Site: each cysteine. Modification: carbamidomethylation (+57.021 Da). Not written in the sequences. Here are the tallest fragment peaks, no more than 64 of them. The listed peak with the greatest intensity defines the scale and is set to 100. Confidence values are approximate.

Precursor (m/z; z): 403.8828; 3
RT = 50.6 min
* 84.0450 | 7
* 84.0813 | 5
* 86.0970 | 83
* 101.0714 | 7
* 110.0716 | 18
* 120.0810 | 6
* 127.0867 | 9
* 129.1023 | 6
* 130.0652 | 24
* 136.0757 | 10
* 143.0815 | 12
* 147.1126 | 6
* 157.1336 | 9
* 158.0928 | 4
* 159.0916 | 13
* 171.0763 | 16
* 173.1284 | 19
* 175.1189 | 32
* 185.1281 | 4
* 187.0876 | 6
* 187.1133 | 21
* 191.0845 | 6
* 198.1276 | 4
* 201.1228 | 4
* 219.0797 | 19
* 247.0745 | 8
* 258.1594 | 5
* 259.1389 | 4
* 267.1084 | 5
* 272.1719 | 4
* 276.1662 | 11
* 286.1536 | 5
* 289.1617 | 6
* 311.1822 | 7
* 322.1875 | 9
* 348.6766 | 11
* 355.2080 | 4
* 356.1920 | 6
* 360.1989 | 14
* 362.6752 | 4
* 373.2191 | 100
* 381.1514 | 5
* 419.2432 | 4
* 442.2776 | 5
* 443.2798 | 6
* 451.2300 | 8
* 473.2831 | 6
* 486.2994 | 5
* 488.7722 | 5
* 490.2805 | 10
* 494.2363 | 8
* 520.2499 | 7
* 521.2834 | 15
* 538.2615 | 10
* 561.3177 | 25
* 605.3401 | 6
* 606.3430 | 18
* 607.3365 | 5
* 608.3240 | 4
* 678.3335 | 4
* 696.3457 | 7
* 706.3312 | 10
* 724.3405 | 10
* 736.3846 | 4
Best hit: ALHESWLPTR 0.99
Formula: C55H84N16O15
Bond coverage: 8 of 9
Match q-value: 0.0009
Protein: Glucans biosynthesis glucosyltransferase H (mdoH, A0ABX6EP01)
Precursor neutral mass: 1208.627 Da
Annotated peaks: {"y1+": 175.12, "y2+": 276.17, "y3+": 373.22, "y3++": 187.11, "y4+": 486.30, "b2+": 185.13, "b3+": 322.19, "b4+": 451.23, "b5+": 538.26, "b6+": 724.34, "b6++": 362.68, "y1-NH3+": 158.09, "y2-H2O+": 258.16, "y2-NH3+": 259.14, "y3-H2O+": 355.21, "y3-NH3+": 356.19, "b5-H2O+": 520.25, "b6-H2O+": 706.33, "a2+": 157.13, "a6+": 696.35, "int(HE)": 267.11, "immonium E-H2O": 84.05, "immonium L/I": 86.10, "immonium H": 110.07, "immonium W": 159.09}

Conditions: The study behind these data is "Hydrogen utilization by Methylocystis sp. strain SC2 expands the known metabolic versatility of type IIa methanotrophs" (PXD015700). The sample was taken from Methylocystis hydrogenophila. Conditions of this sample: strain: SC2; material: cells. Digested with trypsin. Instrument = Q Exactive.